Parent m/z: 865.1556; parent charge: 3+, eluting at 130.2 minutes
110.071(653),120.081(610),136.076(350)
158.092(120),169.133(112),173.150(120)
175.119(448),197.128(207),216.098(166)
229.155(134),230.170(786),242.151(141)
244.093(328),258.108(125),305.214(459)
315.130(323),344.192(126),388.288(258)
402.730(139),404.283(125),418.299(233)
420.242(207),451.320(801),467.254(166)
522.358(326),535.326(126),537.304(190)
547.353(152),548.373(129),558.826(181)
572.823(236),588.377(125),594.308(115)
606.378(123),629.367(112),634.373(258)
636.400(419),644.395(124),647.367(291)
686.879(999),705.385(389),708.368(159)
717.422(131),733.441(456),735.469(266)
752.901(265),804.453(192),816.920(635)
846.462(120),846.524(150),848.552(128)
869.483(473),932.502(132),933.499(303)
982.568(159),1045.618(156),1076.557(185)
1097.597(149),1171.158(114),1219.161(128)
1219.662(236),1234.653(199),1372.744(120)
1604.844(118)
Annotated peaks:
cleaved tag	305.214
y1	451.320
y2	522.358
b6^2+	537.304
b7^2+	572.823
b8^2+	629.367
y3	636.400
b9^2+	686.879
y4	735.469
b11^2+	816.920
y5	848.552
b9	1372.744
Proposed sequence: [+304.2071]-RLQEQNAIDMEIIVNAK[+304.2071] (98%)
Calculated monoisotopic mass: 2592.4555 Da; Backbone bonds with an ion: 10 of 16; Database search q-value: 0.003; From protein: UTP--glucose-1-phosphate uridylyltransferase (UGP2, Q16851); Residues: 341-357; Species: Homo sapiens; Neutral mass: 2592.445 Da

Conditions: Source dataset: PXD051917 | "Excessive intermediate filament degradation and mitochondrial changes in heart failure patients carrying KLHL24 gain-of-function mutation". Organism: Homo sapiens. Proteins were digested with trypsin. Fragmentation: HCD; instrument: Orbitrap Exploris 480.